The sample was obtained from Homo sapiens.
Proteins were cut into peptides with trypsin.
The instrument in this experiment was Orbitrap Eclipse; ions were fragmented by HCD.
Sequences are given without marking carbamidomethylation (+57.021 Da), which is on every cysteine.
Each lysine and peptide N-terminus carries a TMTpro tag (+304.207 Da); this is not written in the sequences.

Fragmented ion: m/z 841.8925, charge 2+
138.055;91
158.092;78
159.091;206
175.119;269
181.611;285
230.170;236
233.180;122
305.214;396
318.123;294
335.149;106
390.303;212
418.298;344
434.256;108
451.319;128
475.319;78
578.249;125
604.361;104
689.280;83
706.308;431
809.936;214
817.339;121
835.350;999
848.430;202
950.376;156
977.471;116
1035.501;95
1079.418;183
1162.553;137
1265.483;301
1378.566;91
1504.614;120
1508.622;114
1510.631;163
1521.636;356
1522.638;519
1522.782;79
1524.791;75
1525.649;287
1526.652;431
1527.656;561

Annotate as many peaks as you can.
175.119 = y_1 +R; 335.149 = y_2 +C; 578.249 = y_4 +GW; 706.308 = y_5 +Q; 835.350 = y_6 +E; 950.376 = y_7 +D; 1079.418 = y_8 +E; 1265.483 = y_10 +GE; 418.298 = b_1 +L; 475.319 = b_2 +G; 604.361 = b_3 +E; 848.430 = b_5 +ED; 977.471 = b_6 +E; 1162.553 = b_8 +QG; 158.092 = y_1-17; 318.123 = y_2-17; 689.280 = y_5-17; 817.339 = y_6-18; 390.303 = a_1; 159.091 = imm. W; 305.214 = intact tag

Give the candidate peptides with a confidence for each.
LGEEDEQGWCR (confidence 99%)

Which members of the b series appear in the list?
b1, b2, b3, b5, b6 and b8.

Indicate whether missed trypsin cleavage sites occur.
Zero.

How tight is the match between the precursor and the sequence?
The deviation from the calculated m/z of 841.8918 is +0.8 ppm.

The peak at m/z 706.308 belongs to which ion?
Peak m/z 706.308 -> y_5: the last 5 residues (QGWCR), charge 1+.